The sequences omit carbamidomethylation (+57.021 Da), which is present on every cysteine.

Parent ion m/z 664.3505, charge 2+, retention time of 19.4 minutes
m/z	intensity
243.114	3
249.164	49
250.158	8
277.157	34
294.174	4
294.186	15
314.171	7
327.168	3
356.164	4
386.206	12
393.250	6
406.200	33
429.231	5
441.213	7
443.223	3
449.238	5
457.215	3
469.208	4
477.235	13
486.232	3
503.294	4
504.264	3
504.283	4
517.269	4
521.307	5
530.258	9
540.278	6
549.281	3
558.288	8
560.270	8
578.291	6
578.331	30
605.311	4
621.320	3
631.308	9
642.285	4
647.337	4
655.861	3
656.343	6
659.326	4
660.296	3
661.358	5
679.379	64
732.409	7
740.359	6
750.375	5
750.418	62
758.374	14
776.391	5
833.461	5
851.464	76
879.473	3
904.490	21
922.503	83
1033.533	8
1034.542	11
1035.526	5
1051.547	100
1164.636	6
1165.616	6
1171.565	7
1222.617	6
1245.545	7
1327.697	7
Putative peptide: YLEATATGQVFK, probability 99%
PTMs: none
Calculated mass: 1326.6820 Da
Bond coverage: 10 of 11
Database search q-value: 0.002
Order not fixed by the main ion series: F11-K12
What each peak is:
243.114	3	none
249.164	49	a2
250.158	8	none
277.157	34	b2
294.174	4	none
294.186	15	y2
314.171	7	internal LEA
327.168	3	none
356.164	4	none
386.206	12	internal TGQV
393.250	6	y3
406.200	33	b3
429.231	5	none
441.213	7	none
443.223	3	none
449.238	5	a4
457.215	3	none
469.208	4	none
477.235	13	b4
486.232	3	none
503.294	4	none
504.264	3	none
504.283	4	y4-NH3
517.269	4	y10-H2O²⁺
521.307	5	y4
530.258	9	none
540.278	6	none
549.281	3	none
558.288	8	none
560.270	8	b5-H2O
578.291	6	b5
578.331	30	y5
605.311	4	none
621.320	3	none
631.308	9	b6-H2O
642.285	4	none
647.337	4	none
655.861	3	none
656.343	6	none
659.326	4	none
660.296	3	none
661.358	5	none
679.379	64	y6
732.409	7	y7-H2O
740.359	6	none
750.375	5	b7
750.418	62	y7
758.374	14	none
776.391	5	none
833.461	5	y8-H2O
851.464	76	y8
879.473	3	none
904.490	21	y9-H2O
922.503	83	y9
1033.533	8	y10-H2O
1034.542	11	y10-H2O 13C
1035.526	5	none
1051.547	100	y10
1164.636	6	y11
1165.616	6	none
1171.565	7	none
1222.617	6	none
1245.545	7	none
1327.697	7	parent

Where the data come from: Proteins were digested with trypsin. The peptides were measured on timsTOF Pro.